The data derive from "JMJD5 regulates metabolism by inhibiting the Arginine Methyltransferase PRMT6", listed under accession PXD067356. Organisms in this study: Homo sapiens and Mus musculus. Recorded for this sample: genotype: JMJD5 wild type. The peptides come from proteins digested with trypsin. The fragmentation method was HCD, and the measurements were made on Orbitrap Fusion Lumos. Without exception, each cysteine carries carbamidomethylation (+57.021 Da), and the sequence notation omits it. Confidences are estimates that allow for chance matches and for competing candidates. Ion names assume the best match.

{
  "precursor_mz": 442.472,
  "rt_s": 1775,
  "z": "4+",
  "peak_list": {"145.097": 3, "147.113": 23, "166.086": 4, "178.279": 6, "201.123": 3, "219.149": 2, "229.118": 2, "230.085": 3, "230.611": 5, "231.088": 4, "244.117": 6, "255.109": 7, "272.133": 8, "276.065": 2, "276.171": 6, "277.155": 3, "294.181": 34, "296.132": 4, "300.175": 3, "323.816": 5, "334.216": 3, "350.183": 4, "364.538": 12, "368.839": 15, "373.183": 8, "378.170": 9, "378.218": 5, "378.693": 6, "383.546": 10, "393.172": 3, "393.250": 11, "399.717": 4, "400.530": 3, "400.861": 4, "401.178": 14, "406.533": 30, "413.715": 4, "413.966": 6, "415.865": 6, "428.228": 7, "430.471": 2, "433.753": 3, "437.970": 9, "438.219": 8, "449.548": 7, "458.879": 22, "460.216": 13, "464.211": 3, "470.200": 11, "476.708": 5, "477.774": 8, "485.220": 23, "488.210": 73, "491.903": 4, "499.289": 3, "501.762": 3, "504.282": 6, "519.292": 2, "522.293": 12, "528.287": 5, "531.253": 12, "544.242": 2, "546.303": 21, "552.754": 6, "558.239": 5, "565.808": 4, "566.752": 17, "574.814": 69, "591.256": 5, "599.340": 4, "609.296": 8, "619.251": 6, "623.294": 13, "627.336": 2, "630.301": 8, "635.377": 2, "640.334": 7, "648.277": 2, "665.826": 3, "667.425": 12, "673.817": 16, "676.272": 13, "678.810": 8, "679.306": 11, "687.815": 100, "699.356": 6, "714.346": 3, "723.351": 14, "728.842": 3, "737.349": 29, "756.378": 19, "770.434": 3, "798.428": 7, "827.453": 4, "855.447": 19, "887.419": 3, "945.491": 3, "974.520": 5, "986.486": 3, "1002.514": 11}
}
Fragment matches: [(147.113, "y1"), (294.181, "y2"), (393.250, "y3"), (522.293, "y4"), (635.377, "y5"), (477.774, "y7²⁺"), (546.303, "y8²⁺"), (364.538, "y8³⁺"), (574.814, "y9²⁺"), (383.546, "y9³⁺"), (640.334, "y10²⁺"), (413.715, "y13⁴⁺"), (272.133, "b2"), (401.178, "b3"), (488.210, "b4"), (619.251, "b5"), (676.272, "b6"), (485.220, "b8²⁺"), (323.816, "b8³⁺"), (566.752, "b9²⁺"), (378.170, "b9³⁺"), (623.294, "b10²⁺"), (415.865, "b10³⁺"), (687.815, "b11²⁺"), (458.879, "b11³⁺"), (737.349, "b12²⁺"), (491.903, "b12³⁺"), (276.171, "y2-H2O"), (277.155, "y2-NH3"), (504.282, "y4-H2O"), (565.808, "y9-H2O²⁺"), (255.109, "b2-NH3"), (470.200, "b4-H2O"), (476.708, "b8-NH3²⁺"), (558.239, "b9-NH3²⁺"), (678.810, "b11-H2O²⁺"), (679.306, "b11-NH3²⁺"), (728.842, "b12-NH3²⁺"), (373.183, "a3"), (460.216, "a4"), (591.256, "a5"), (648.277, "a6"), (437.970, "precursor-H2O⁴⁺"), (438.219, "precursor-NH3⁴⁺"), (201.123, "internal EV-CO"), (229.118, "internal EV"), (413.966, "y13⁴⁺ isotope")]
Best match: DRESMGHRYIEVFK [0.99]
Mods: none | Formula: C77H119N23O23S | Calculated monoisotopic mass: 1765.8570 Da | Intensity explained: 67% | Bond coverage: 13 of 13 | Precursor neutral mass: 1765.859 Da | Residues whose order the peaks leave open: none